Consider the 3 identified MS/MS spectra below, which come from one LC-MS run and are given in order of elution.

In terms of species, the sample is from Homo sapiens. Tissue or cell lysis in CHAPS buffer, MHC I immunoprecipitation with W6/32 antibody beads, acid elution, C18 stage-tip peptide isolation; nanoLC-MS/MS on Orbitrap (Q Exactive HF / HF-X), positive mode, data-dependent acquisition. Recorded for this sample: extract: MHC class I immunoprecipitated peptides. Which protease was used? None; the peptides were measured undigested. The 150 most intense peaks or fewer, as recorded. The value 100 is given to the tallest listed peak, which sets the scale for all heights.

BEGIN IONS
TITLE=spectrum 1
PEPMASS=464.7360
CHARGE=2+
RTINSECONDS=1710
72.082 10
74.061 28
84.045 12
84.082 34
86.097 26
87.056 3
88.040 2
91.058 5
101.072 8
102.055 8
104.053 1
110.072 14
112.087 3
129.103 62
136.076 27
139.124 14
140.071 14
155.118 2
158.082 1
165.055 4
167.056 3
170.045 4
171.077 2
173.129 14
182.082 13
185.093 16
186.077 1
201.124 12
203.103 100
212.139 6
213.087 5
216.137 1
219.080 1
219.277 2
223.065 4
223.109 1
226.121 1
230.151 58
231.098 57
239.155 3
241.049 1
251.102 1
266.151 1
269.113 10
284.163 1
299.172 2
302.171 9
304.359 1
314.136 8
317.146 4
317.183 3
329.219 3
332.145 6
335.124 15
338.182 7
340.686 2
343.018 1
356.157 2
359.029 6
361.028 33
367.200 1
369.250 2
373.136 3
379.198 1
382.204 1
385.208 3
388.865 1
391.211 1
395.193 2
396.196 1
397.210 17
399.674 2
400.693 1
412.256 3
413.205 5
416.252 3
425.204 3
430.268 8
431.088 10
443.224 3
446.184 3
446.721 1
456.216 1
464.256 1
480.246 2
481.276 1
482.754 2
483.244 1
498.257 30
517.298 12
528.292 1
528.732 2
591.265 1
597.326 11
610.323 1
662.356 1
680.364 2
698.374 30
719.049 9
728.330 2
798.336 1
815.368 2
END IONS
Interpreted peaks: 182.082: y1 +Y | 269.113: y2 +S | 397.210: y3 +K | 498.257: y4 +T | 597.326: y5 +V | 299.172: y5^2+ | 698.374: y6 +T | 231.098: b2 +TE | 332.145: b3 +T | 251.102: y2-18 | 379.198: y3-18 | 480.246: y4-18 | 680.364: y6-18 | 340.686: y6-18^2+ | 213.087: b2-18 | 314.136: b3-18 | 413.205: b4-18 | 74.061: a1 | 203.103: a2 | 456.216: precursor-17^2+ | 173.129: int TV-28 | 201.124: int TV | 212.139: int TK-18 | 216.137: int KS | 230.151: int TK | 284.163: int TVT-18 | 302.171: int TVT | 317.183: int TKS | 329.219: int VTK | 416.252: int VTKS | 430.268: int TVTK | 72.082: imm. V | 84.045: imm. E-18 | 84.082: imm. K-17 | 102.055: imm. E | 136.076: imm. Y
First choice: TETVTKSY
Chance of being right: 0.98
Cleavages seen: 6 of 7
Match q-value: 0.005

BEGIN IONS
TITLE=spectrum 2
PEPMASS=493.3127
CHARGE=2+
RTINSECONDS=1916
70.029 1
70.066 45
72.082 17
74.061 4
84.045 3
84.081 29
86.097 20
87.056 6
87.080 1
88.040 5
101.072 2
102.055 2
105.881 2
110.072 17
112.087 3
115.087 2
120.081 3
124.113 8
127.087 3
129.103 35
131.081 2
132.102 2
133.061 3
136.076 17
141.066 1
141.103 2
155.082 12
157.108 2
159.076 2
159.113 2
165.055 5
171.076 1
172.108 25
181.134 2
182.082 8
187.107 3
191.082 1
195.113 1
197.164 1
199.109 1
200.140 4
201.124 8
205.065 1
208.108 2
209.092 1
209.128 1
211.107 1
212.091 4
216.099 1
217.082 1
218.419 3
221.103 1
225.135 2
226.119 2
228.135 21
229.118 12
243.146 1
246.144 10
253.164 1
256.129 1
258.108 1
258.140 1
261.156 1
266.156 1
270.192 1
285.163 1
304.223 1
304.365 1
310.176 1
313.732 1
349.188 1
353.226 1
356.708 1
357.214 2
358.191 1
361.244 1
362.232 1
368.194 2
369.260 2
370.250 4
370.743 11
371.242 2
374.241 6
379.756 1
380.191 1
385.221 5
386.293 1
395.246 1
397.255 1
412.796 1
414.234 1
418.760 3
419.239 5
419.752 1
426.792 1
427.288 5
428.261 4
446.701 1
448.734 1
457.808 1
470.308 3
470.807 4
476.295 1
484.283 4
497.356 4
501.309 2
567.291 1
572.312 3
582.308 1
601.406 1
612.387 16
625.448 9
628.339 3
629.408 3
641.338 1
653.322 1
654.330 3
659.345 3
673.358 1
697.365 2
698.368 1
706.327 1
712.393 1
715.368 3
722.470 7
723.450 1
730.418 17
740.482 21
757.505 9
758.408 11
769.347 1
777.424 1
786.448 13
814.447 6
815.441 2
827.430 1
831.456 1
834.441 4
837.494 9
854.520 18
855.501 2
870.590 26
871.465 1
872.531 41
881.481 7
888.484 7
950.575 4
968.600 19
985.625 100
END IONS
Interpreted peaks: 132.102: y1 +L | 246.144: y2 +N | 374.241: y3 +K | 601.406: y5 +VK | 757.505: y6 +R | 870.590: y7 +L | 229.118: b2 +DL | 385.221: b3 +R | 484.283: b4 +V | 612.387: b5 +K | 740.482: b6 +K | 370.743: b6^2+ | 854.520: b7 +N | 228.135: y2-18 | 357.214: y3-17 | 427.288: y7-17^2+ | 211.107: b2-18 | 368.194: b3-17 | 722.470: b6-18 | 723.450: b6-17 | 362.232: b6-17^2+ | 837.494: b7-17 | 418.760: b7-18^2+ | 88.040: a1 | 201.124: a2 | 369.260: int LRV | 371.242: int KKN | 470.308: int VKKN | 497.356: int LRVK | 72.082: imm. V | 84.081: imm. K-17 | 86.097: imm. L/I | 87.056: imm. N | 112.087: imm. R-17
First choice: DLRVKKNL
Chance of being right: 0.98
Cleavages seen: 7 of 7
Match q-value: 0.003

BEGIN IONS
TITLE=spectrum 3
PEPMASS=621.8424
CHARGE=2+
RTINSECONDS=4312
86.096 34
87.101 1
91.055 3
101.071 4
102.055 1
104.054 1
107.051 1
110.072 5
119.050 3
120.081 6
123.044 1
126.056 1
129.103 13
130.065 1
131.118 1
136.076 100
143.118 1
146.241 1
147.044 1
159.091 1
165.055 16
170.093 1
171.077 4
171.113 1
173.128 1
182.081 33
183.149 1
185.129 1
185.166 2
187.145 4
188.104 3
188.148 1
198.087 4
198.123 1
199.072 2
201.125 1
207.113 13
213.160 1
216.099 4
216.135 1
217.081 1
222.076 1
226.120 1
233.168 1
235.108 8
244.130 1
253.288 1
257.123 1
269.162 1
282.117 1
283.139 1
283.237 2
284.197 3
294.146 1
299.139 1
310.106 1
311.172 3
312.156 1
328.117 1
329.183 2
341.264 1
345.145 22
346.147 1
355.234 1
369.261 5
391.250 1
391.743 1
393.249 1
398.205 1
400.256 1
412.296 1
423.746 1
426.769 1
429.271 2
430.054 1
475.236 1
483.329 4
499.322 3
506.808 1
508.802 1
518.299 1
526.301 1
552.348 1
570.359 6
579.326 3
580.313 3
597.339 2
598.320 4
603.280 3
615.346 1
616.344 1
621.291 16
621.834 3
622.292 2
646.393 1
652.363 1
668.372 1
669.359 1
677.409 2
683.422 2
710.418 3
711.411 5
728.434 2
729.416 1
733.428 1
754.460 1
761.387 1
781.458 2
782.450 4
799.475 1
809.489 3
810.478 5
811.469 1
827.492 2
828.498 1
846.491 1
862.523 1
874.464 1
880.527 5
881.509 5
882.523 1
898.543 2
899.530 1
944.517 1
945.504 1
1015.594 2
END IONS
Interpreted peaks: 182.081: y1 +Y | 345.145: y2 +Y | 216.099: b2 +QS | 329.183: b3 +I | 615.346: b6 +SKA | 728.434: b7 +L | 827.492: b8 +V | 898.543: b9 +A | 198.087: b2-18 | 199.072: b2-17 | 311.172: b3-18 | 312.156: b3-17 | 398.205: b4-18 | 526.301: b5-18 | 597.339: b6-18 | 598.320: b6-17 | 710.418: b7-18 | 711.411: b7-17 | 809.489: b8-18 | 810.478: b8-17 | 880.527: b9-18 | 881.509: b9-17 | 101.071: a1 | 188.104: a2 | 143.118: int VA-28 | 171.113: int VA | 173.128: int SI-28 | 185.129: int AL | 185.166: int LV-28 | 198.123: int SK-18 | 201.125: int SI | 207.113: int AY-28 | 213.160: int LV | 216.135: int SK | 235.108: int AY | 284.197: int ALV | 355.234: int ALVA | 400.256: int ISKA | 412.296: int KALV | 86.096: imm. L/I | 136.076: imm. Y | 87.101: imm. L/I 13C | 346.147: y2 13C | 616.344: b6 13C | 828.498: b8 13C
First choice: QSISKALVAYY
Chance of being right: 0.99
Cleavages seen: 7 of 10
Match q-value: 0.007